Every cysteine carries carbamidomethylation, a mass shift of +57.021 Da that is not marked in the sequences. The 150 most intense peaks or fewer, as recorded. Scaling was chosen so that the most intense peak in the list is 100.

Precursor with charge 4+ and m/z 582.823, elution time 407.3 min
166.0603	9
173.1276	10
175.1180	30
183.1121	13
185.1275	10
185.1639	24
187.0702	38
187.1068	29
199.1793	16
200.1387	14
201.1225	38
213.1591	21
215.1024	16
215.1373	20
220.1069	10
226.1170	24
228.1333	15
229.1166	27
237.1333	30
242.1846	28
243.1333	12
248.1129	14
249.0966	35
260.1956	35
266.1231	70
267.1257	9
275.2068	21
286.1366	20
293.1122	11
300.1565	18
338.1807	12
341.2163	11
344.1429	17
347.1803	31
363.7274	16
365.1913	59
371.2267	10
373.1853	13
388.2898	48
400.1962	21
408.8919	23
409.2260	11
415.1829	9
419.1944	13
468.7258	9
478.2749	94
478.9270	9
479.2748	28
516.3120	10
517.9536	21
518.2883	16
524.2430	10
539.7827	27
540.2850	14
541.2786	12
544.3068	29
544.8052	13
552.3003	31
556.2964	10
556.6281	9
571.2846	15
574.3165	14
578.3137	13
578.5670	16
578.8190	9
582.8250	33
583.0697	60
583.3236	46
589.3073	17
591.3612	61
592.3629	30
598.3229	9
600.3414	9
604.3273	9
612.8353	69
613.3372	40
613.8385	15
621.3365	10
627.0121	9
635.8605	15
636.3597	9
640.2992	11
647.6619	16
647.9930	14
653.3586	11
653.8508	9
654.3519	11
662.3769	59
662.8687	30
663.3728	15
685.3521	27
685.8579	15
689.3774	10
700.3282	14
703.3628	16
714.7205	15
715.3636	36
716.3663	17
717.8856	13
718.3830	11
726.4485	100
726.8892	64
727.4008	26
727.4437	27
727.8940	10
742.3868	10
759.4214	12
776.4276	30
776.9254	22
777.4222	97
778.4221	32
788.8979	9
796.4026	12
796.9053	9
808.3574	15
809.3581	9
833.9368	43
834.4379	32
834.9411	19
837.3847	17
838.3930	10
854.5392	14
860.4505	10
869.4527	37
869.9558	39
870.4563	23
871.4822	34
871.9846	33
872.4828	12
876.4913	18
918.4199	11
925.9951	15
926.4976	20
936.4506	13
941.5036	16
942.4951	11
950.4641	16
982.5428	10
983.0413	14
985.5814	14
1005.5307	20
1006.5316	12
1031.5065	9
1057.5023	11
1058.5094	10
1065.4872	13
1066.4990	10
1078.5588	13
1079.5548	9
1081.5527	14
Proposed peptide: HQVLLADVEVHAERVEDLKK, 0.99
Molecular formula: C102H170N30O32; Theoretical neutral mass: 2327.2597 Da; Matched intensity: 57%; Cleavages seen: 12 of 19; Source protein: SH3 domain-containing protein (TRIADDRAFT_59818, B3S6I6); Residues: 1646-1665
Fragment annotation: 185.1275 is LA internal, 185.1639 is VL-CO internal, 187.0702 is AD internal, 187.1068 is DV-CO internal, 200.1387 is QV-CO internal, 201.1225 is VE-CO internal, 213.1591 is VL internal, 215.1024 is DV internal, 228.1333 is QV internal, 229.1166 is VE internal, 237.1333 is VH internal, 242.1846 is LK internal, 248.1129 is b2-H2O+, 249.0966 is b2-NH3+, 266.1231 is b2+, 267.1257 is b2+ isotope, 275.2068 is y2+, 286.1366 is ADV internal, 300.1565 is LAD internal, 341.2163 is QVL internal, 344.1429 is DVE internal, 347.1803 is b3-H2O+, 365.1913 is b3+, 388.2898 is y3+, 408.8919 is y10+++, 409.2260 is y10+++ isotope, 415.1829 is ADVE internal, 478.2749 is b4+, 479.2748 is b4+ isotope, 517.9536 is y13+++, 518.2883 is y13+++ isotope, 544.3068 is y9++, 544.8052 is y9++ isotope, 556.2964 is y14+++, 556.6281 is y14+++ isotope, 578.3137 is prec-H2O++++, 578.5670 is prec-NH3++++, 578.8190 is prec-NH3++++ isotope, 591.3612 is b5+, 592.3629 is b5+ isotope, 604.3273 is y10-NH3++, 612.8353 is y10++, 613.3372 is y10++ isotope, 613.8385 is y10++ 2nd isotope, 621.3365 is b11++, 647.6619 is b17+++, 647.9930 is b17+++ isotope, 653.3586 is y11-H2O++, 653.8508 is y11-NH3++, 654.3519 is y11-NH3++ isotope, 685.3521 is b18+++, 717.8856 is y12-H2O++, 718.3830 is y12-H2O++ isotope, 726.8892 is y12++, 776.4276 is y13++, 776.9254 is y13++ isotope, 777.4222 is b7+, 778.4221 is b7+ isotope, 833.9368 is y14++, 834.4379 is y14++ isotope, 834.9411 is y14++ 2nd isotope, 860.4505 is y15-H2O++, 869.4527 is y15++, 869.9558 is y15++ isotope, 870.4563 is y15++ 2nd isotope, 876.4913 is b8+, 925.9951 is y16++, 926.4976 is y16++ isotope, 982.5428 is y17++, 983.0413 is y17++ isotope, 1005.5307 is b9+, 1006.5316 is b9+ isotope

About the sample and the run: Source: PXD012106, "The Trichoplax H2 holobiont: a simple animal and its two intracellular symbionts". Taxon: Trichoplax sp. H2. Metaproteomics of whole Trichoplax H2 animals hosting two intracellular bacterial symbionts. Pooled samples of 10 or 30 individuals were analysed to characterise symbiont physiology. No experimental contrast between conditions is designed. Proteolytic enzyme: trypsin. Which instrument and fragmentation? Q Exactive and HCD.